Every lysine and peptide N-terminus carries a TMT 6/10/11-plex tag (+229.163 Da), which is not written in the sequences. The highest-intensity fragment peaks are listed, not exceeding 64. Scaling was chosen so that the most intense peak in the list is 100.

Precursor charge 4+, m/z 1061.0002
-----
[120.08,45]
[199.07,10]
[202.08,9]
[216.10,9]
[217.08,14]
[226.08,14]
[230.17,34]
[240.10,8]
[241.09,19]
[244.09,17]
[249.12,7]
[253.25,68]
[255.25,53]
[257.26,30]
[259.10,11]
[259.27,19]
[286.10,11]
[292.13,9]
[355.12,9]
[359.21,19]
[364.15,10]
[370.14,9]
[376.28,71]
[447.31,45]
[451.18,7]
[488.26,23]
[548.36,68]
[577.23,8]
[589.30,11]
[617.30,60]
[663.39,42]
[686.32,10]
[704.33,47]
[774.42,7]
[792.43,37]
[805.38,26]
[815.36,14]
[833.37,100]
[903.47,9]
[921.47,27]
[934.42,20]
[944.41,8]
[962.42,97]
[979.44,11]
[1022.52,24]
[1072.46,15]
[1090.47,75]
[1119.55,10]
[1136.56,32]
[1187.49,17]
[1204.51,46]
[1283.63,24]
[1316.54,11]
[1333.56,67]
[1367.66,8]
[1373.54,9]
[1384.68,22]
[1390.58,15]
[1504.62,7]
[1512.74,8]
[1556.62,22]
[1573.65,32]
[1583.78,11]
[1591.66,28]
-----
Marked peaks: y1 +K 376.28; y2 +A 447.31; y3 +T 548.36; y4 +D 663.39; y5 +E 792.43; y6 +E 921.47; y7 +T 1022.52; y8 +N 1136.56; y9 +F 1283.63; y10 +T 1384.68; y11 +Q 1512.74; y12 +A 1583.78; b1 +E 359.21; b2 +E 488.26; b3 +E 617.30; b4 +S 704.33; b5 +E 833.37; b6 +E 962.42; b7 +Q 1090.47; b8 +N 1204.51; b9 +E 1333.56; b10 +G 1390.58; b11 +N 1504.62; b12 +S 1591.66; y5-18 774.42; y6-18 903.47; y8-17 1119.55; y10-17 1367.66; b4-18 686.32; b5-18 815.36; b6-18 944.41; b7-18 1072.46; b8-17 1187.49; b9-17 1316.54; b10-17 1373.54; b12-18 1573.65; a3 589.30; a5 805.38; a6 934.42; ES-18 internal 199.07; NS internal 202.08; NT internal 216.10; ES internal 217.08; NE-18 internal 226.08; NE internal 244.09; TF internal 249.12; GNS internal 259.10; SGF internal 292.13; SEF internal 364.15; FSSE internal 451.18; F immonium 120.08; tag ion 230.17
Rank 1: EEESEEQNEGNSVLSGFSSEFLAQTFNTEEDTAK, probability 99%
Monoisotopic mass: 4239.9497 Da
Share of listed intensity explained: 84%
Measured neutral mass: 4239.972 Da
Specificity: one end was not made by the enzyme
Residues whose order the peaks leave open: V13-L22

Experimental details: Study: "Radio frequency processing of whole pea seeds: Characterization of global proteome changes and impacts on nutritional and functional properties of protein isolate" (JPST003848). The sample is from Lathyrus oleraceus subsp. oleraceus. Digestion: trypsin. Spectra were acquired on Q Exactive.